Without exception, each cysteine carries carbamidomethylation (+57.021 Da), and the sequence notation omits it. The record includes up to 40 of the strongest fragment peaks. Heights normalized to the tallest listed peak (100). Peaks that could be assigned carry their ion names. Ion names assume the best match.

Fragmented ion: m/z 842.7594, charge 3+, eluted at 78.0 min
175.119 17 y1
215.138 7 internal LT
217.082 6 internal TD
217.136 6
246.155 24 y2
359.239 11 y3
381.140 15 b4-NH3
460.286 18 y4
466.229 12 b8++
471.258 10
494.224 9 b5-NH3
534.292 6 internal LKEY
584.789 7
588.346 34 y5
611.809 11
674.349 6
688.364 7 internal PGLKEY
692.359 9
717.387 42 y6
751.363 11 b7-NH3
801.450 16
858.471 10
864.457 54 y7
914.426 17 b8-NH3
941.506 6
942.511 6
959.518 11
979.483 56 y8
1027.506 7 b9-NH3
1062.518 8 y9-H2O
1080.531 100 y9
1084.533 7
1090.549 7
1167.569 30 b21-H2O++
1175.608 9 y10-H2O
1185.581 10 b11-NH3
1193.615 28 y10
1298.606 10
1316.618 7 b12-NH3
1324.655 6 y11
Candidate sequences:
- QDPGLKEYLGTMLTDFEQTLAR [99%]
Modified residues: none; Formula: C111H176N28O37S; Monoisotopic mass: 2525.2472 Da; Precursor error: +3.6 ppm; Cleavages seen: 12 of 21; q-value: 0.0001; Protein: Dipeptide transport system permease protein DppC (COPRO5265_0638, B5Y896); Protein's organism: Coprothermobacter proteolyticus; Measured neutral mass: 2525.256 Da; Residues whose order the peaks leave open: Q1-Y8, L9-T11

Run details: Proteins were cut into peptides with trypsin. The instrument in this experiment was Q Exactive; ions were fragmented by HCD.